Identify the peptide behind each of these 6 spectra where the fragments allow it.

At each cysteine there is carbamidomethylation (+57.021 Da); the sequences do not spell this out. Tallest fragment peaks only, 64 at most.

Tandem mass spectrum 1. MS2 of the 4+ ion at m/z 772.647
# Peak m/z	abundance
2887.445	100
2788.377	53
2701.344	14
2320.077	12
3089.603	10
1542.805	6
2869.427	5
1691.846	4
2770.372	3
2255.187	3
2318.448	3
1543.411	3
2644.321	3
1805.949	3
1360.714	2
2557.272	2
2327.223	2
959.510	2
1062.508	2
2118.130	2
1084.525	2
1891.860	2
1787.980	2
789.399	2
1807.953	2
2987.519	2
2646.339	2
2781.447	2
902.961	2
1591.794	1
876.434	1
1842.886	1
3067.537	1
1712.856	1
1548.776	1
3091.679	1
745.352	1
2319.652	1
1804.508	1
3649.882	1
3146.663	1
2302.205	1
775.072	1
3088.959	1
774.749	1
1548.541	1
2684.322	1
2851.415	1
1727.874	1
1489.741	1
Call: TVVSGSCAAHSLLITTEGKLWSWGRNEK (very strong)
Modified residues: only the fixed ones
Explained intensity: 74%
Fragment matches: 2887.445 (y26); 2788.377 (y25); 2701.344 (y24); 2869.427 (y26-H2O); 1691.846 (y14); 2770.372 (y25-H2O); 2255.187 (y19); 2644.321 (y23); 1360.714 (y11); 2557.272 (y22); 959.510 (y16 2+); 1062.508 (y8); 2118.130 (y18); 789.399 (y6); 902.961 (y15 2+); 876.434 (y7); 2684.322 (y24-NH3); 1727.874 (b17); 1489.741 (y12)

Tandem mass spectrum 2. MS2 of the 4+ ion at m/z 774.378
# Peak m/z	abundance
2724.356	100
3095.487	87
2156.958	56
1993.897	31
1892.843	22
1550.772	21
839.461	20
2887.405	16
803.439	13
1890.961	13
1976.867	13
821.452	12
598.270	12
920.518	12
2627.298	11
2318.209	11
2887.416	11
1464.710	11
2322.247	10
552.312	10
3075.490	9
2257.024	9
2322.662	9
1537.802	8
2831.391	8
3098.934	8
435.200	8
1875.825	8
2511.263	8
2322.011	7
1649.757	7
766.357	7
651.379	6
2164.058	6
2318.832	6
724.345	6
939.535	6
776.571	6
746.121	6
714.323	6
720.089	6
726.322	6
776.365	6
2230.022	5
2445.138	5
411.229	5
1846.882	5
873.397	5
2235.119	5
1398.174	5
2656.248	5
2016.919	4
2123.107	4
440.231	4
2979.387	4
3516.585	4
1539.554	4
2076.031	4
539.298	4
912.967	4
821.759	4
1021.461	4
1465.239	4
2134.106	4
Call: ISTHLVSTVYTQDQHLHNFFQYCQK (very strong)
Modified residues: only the fixed ones
Explained intensity: 33%
Fragment matches: 2156.958 (y16); 1993.897 (y15); 1892.843 (y14); 839.461 (b8); 1976.867 (y15-NH3); 821.452 (b8-H2O); 598.270 (y4); 920.518 (b9-H2O); 552.312 (b5); 435.200 (y3); 1875.825 (y14-NH3); 1649.757 (y12); 651.379 (b6); 724.345 (y23 4+); 726.322 (y5); 411.229 (b8-H2O 2+); 873.397 (y6); 2656.248 (y21)

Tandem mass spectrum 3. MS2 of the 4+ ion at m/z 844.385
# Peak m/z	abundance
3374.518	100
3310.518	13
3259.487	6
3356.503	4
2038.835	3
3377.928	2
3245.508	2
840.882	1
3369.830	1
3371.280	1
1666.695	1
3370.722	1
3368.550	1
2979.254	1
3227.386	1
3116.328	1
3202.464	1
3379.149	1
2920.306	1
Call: DGPGKYQLFAFISHM[Oxidation]GTSTM[Oxidation]CGHYVCHIK (weak)
Fragment matches: 3374.518 (precursor); 3259.487 (y28); 1666.695 (y14); 3202.464 (y27); 2920.306 (y24)

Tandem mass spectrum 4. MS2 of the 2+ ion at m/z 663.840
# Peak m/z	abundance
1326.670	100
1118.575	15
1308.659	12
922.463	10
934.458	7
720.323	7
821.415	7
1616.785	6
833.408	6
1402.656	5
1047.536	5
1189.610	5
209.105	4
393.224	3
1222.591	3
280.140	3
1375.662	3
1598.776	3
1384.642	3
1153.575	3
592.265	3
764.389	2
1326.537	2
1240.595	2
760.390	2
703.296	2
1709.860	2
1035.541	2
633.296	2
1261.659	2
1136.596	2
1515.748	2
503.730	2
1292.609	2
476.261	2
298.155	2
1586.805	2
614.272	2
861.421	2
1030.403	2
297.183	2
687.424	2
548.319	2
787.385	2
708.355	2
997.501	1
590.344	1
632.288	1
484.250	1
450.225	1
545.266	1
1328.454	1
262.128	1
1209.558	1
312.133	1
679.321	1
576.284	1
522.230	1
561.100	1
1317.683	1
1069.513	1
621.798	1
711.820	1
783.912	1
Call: HAALTIQACWR (very strong)
Modified residues: only the fixed ones
Explained intensity: 58%
Fragment matches: 1326.670 (precursor); 1118.575 (y9); 934.458 (y7); 720.323 (y5); 833.408 (y6); 1047.536 (y8); 1189.610 (y10); 209.105 (b2); 393.224 (b4); 280.140 (b3); 592.265 (y4); 703.296 (y5-NH3); 476.261 (b5-H2O); 262.128 (b3-H2O)

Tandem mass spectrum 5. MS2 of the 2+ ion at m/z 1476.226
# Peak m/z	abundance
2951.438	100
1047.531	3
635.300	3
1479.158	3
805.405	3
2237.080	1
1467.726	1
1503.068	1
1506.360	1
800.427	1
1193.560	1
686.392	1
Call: VLLSWSGGPSSSSM[Oxidation]VWQVLEGLSQDSAK (weak)
Fragment matches: 2951.438 (precursor); 1047.531 (y10); 635.300 (y6); 805.405 (y8); 1467.726 (precursor-NH3 2+); 800.427 (b8); 686.392 (b6)

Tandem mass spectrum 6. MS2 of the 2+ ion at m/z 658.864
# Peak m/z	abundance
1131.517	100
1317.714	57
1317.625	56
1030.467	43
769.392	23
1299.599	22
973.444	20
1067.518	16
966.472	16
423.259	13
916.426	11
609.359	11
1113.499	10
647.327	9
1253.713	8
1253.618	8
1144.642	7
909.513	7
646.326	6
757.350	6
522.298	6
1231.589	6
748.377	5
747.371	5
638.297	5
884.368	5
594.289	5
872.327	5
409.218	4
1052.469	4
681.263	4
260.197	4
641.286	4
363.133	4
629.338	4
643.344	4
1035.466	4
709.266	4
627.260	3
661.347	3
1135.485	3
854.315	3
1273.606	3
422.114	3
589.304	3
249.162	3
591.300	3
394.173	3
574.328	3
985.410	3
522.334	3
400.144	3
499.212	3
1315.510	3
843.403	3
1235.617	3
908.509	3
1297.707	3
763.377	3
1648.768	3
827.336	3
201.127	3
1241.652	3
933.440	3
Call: ATHVIM[Oxidation]SSLITK (strong)
Modified residues: oxidation on M6
Explained intensity: 4%
Fragment matches: 1144.642 (y10); 522.298 (b5); 409.218 (b4); 843.403 (b8); 908.509 (y8)

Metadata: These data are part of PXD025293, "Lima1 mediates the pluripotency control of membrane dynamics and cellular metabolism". The sample was obtained from Mus musculus. Cleavage enzyme: trypsin. MS/MS acquired on timsTOF Pro. Fragment peaks have been charge-reduced to 1+ wherever their charge could be determined.